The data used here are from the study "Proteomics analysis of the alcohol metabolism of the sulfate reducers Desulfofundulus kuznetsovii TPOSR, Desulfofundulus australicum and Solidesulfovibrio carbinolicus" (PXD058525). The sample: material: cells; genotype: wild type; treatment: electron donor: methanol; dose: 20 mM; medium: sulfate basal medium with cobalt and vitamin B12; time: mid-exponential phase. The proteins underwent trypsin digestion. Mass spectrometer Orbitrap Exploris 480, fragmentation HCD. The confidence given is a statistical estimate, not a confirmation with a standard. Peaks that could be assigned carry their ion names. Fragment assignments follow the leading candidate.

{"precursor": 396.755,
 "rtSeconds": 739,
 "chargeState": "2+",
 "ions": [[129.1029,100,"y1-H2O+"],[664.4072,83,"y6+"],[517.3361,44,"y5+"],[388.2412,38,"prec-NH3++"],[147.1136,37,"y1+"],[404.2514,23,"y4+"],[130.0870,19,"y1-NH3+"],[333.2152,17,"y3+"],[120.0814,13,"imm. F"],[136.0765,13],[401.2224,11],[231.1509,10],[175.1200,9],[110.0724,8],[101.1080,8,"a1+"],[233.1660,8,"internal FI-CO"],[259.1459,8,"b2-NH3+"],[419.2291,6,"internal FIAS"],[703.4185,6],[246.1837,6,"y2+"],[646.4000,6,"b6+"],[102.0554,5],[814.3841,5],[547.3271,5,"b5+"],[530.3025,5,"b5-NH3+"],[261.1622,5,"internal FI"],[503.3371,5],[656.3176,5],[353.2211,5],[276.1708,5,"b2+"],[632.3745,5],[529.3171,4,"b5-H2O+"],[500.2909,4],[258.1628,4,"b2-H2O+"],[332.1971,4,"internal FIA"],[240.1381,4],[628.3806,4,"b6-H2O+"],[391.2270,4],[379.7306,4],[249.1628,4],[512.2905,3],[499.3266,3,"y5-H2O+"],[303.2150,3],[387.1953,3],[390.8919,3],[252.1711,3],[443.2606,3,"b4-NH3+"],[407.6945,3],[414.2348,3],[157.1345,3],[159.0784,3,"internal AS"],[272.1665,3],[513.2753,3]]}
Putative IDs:
  KFIASVK (confidence 99%)
Elemental formula: C38H65N9O9
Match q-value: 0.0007
Precursor neutral mass: 791.495 Da